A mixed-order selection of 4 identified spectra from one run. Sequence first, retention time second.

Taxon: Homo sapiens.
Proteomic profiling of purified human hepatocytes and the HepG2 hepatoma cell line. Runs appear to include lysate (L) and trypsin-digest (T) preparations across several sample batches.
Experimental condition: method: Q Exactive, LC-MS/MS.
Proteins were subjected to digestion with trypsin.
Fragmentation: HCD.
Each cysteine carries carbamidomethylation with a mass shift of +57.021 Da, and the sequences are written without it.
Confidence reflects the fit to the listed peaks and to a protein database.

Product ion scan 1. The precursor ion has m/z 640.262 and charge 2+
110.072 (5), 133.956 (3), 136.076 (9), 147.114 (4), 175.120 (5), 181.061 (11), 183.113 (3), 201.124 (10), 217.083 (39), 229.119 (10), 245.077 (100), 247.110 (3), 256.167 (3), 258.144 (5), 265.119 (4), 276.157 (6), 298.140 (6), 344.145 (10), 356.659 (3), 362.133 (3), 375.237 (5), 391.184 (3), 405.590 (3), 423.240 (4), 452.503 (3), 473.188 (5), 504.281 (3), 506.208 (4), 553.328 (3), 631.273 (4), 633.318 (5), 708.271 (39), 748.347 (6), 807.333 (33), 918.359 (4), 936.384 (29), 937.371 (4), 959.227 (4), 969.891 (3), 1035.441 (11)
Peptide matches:
#1 DEVEVSDDDEK (almost certain, 99%)
Fragment matches: 147.11 [y1+]; 201.12 [internal EV-CO]; 217.08 [a2+]; 229.12 [internal EV]; 245.08 [b2+]; 258.14 [y2-H2O+]; 276.16 [y2+]; 344.15 [b3+]; 391.18 [y3+]; 473.19 [b4+]; 506.21 [y4+]; 708.27 [y6+]; 807.33 [y7+]; 918.36 [y8-H2O+]; 936.38 [y8+]; 1035.44 [y9+]
RT: 34.6 min

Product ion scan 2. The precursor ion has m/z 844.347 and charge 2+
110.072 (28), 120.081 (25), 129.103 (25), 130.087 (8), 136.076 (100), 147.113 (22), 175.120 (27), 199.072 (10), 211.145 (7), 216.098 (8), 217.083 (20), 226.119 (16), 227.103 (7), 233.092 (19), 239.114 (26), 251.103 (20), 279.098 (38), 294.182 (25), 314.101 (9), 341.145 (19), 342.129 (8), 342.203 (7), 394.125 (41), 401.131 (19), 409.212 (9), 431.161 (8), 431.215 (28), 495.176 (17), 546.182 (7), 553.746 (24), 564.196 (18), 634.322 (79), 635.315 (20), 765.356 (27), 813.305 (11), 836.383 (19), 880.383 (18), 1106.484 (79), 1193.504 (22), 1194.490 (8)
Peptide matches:
#1 YDN[Deamidated]TSPEDMPQDFK (almost certain, 99%)
Fragment matches: 120.08 [imm(F)]; 129.10 [y1-H2O+]; 130.09 [y1-NH3+]; 136.08 [imm(Y)]; 147.11 [y1+]; 199.07 [internal N[Deamidated]T-H2O]; 217.08 [internal N[Deamidated]T]; 226.12 [internal PQ]; 227.10 [internal PE]; 251.10 [a2+]; 279.10 [b2+]; 294.18 [y2+]; 341.15 [internal PQD]; 342.13 [internal PED]; 394.13 [b3+]; 409.21 [y3+]; 495.18 [b4+]; 553.75 [y9++]; 564.20 [b5-H2O+]; 634.32 [y5+]; 765.36 [y6+]; 880.38 [y7+]; 1106.48 [y9+]; 1193.50 [y10+]
RT: 93.3 min

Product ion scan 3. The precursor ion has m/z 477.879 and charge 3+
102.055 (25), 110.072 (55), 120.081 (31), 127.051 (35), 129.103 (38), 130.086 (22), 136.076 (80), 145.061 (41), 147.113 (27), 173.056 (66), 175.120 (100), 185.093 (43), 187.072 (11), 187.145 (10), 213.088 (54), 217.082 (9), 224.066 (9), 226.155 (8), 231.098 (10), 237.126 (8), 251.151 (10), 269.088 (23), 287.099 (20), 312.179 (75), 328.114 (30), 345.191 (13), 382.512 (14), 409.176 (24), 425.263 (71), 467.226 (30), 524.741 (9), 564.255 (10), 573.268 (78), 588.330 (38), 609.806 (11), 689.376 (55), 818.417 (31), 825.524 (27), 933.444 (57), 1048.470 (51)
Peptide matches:
#1 DGNPDN[Deamidated]ETYLHR (almost certain, 99%)
Fragment matches: 102.06 [imm(E)]; 110.07 [imm(H)]; 136.08 [imm(Y)]; 145.06 [a2+]; 173.06 [b2+]; 175.12 [y1+]; 185.09 [internal PD-CO]; 213.09 [internal PD]; 231.10 [internal ET]; 251.15 [internal LH]; 269.09 [b3-H2O+]; 287.10 [b3+]; 312.18 [y2+]; 328.11 [internal PDN[Deamidated]]; 345.19 [y5++]; 382.51 [y9+++]; 425.26 [y3+]; 467.23 [y7++]; 524.74 [y8++]; 573.27 [y9++]; 588.33 [y4+]; 689.38 [y5+]; 818.42 [y6+]; 933.44 [y7+]; 1048.47 [y8+]
RT: 50.2 min

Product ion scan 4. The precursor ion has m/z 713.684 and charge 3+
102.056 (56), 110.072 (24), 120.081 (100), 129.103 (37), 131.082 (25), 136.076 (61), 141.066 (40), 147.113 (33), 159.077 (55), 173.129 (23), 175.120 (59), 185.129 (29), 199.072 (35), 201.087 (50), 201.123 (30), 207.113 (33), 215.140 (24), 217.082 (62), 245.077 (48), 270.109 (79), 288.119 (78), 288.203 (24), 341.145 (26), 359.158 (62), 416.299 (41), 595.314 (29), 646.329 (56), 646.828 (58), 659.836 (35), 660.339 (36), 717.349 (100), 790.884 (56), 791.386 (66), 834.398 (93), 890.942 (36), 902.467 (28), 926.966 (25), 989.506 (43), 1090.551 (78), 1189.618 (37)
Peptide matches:
#1 ASEALSFN[Deamidated]EVTSGAQDDLRK (almost certain, 99%)
Fragment matches: 102.06 [imm(E)]; 120.08 [imm(F)]; 129.10 [y1-H2O+]; 131.08 [a2+]; 141.07 [b2-H2O+]; 147.11 [y1+]; 159.08 [b2+]; 173.13 [internal LS-CO]; 185.13 [internal AL]; 199.07 [internal SE-H2O]; 201.09 [internal EA]; 201.12 [internal LS]; 217.08 [internal SE]; 245.08 [internal N[Deamidated]E]; 270.11 [b3-H2O+]; 288.12 [b3+]; 341.15 [b4-H2O+]; 359.16 [b4+]; 416.30 [y3+]; 595.31 [y11++]; 659.84 [y12++]; 660.34 [y12++ isotope]; 717.35 [y13++]; 790.88 [y14++]; 791.39 [y14++ isotope]; 834.40 [y15++]; 890.94 [y16++]; 902.47 [y8+]; 989.51 [y9+]; 1090.55 [y10+]; 1189.62 [y11+]
RT: 104.0 min